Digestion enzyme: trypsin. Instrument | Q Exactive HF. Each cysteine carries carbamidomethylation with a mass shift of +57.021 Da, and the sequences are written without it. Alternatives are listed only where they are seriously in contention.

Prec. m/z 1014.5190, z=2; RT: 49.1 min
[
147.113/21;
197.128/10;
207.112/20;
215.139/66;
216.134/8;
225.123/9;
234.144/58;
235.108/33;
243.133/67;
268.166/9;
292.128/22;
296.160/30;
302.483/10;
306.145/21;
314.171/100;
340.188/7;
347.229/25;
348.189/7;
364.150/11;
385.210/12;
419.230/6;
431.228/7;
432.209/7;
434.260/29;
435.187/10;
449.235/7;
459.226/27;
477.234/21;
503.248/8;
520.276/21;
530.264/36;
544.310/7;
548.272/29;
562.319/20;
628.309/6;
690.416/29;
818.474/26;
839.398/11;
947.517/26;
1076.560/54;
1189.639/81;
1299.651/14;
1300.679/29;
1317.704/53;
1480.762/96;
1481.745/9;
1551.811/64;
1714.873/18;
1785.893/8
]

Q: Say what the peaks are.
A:
147.11: y1 +K
234.14: y2 +S
347.23: y3 +L
434.26: y4 +S
562.32: y5 +Q
690.42: y6 +K
818.47: y7 +Q
947.52: y8 +E
1076.56: y9 +E
1189.64: y10 +L
1317.70: y11 +Q
1480.76: y12 +Y
1551.81: y13 +A
1714.87: y14 +Y
1785.89: y15 +A
243.13: b2 +EL
314.17: b3 +A
477.23: b4 +Y
548.27: b5 +A
839.40: b7 +YQ
216.13: y2-H2O
544.31: y5-H2O
1300.68: y11-NH3
225.12: b2-H2O
296.16: b3-H2O
459.23: b4-H2O
530.26: b5-H2O
215.14: a2
520.28: a5
207.11: int(AY-CO)
235.11: int(AY)
292.13: int(YQ)
306.15: int(AYA)
348.19: int(LAY)
419.23: int(LAYA)

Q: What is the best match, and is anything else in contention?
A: ELAYAYQLEEQKQSLSK
ID confidence: 0.99